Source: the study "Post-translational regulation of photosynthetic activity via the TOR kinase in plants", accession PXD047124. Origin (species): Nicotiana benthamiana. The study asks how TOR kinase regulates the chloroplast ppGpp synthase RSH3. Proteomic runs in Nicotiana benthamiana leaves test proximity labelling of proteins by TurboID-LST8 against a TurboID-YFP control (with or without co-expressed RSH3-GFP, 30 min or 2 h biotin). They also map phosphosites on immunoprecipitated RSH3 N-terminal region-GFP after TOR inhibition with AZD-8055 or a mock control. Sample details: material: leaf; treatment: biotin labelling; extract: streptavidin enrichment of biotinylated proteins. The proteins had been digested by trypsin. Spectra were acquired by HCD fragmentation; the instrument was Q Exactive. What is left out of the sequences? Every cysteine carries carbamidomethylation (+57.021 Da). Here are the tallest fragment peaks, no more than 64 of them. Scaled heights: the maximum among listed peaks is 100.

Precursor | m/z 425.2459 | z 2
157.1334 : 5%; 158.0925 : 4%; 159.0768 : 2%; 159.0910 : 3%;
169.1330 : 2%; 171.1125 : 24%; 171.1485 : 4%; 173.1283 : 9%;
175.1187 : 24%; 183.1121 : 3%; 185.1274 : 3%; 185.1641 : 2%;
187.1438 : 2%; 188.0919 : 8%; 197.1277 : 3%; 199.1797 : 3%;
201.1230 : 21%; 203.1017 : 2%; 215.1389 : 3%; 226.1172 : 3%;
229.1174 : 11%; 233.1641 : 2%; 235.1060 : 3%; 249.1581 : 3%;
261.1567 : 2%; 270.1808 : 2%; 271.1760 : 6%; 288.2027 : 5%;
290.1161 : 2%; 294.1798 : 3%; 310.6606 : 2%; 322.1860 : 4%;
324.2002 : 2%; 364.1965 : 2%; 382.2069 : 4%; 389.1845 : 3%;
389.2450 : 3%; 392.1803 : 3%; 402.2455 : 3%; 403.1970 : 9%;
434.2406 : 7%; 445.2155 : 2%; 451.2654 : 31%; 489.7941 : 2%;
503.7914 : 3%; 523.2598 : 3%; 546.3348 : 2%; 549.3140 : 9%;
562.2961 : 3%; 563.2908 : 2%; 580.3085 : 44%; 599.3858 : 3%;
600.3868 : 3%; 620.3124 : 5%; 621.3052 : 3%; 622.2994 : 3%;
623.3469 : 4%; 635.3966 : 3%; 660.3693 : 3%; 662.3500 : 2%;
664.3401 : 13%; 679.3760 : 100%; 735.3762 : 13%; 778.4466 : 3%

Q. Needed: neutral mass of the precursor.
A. Mass (neutral) 848.477 Da, computed as (m/z − 1.00728) × 2.

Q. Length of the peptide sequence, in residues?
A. 7 amino acid residues.

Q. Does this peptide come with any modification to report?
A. No, none to report.

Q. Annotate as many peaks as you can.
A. y1 +R (175.1187) | y2 +L (288.2027) | y3 +Y (451.2654) | y4 +E (580.3085) | y5 +V (679.3760) | y6 +V (778.4466) | b2 +AV (171.1125) | b3 +V (270.1808) | y1-NH3 (158.0925) | y2-NH3 (271.1760) | y3-NH3 (434.2406) | y4-H2O (562.2961) | y5-NH3 (662.3500) | int VE-CO (201.1230) | int VE (229.1174) | int VEY (392.1803)

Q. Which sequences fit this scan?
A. AVVEYLR (prob. 0.99)
Probably mixed in: IADFGVAR, 2+, precursor 424.74. Ions: b2 (185.1274) | y4 (402.2455) | y5 (549.3140) | y6 (664.3401) | y7 (735.3762)